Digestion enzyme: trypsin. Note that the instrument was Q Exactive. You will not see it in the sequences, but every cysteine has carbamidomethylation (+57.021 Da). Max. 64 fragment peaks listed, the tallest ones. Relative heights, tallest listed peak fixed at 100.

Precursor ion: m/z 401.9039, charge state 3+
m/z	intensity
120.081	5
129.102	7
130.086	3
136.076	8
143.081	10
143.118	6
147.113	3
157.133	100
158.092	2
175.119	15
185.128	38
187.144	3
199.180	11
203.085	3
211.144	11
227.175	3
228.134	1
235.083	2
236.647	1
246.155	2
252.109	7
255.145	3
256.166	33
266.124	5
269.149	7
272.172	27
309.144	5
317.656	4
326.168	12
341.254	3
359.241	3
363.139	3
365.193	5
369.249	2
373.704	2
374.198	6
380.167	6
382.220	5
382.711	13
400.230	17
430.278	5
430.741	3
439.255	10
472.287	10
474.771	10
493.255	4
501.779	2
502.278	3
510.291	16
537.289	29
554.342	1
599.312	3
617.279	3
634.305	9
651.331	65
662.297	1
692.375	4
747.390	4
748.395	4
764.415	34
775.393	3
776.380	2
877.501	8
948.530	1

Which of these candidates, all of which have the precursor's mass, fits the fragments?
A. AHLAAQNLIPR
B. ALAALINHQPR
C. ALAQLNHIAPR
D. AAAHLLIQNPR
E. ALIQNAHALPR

Candidate B: ALAALINHQPR.

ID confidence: 99%
Assignments: y1 (175.12), y2 (272.17), y3 (400.23), y4 (537.29), y4^2+ (269.15), y5 (651.33), y5^2+ (326.17), y6 (764.42), y6^2+ (382.71), y7 (877.50), y7^2+ (439.26), y8 (948.53), y8^2+ (474.77), y9^2+ (510.29), b2 (185.13), b3 (256.17), y1-NH3 (158.09), y2-NH3 (255.15), y3-H2O (382.22), y5-NH3 (634.31), y5-NH3^2+ (317.66), y6-NH3 (747.39), y6-NH3^2+ (374.20), y7-NH3^2+ (430.74), y9-NH3^2+ (501.78), a2 (157.13), int AA (143.08), int LI-CO (199.18), int LI (227.18), int IN (228.13), int NH (252.11), int HQ (266.12), int INH (365.19), int LAAL (369.25), int NHQ (380.17), int INHQ (493.26)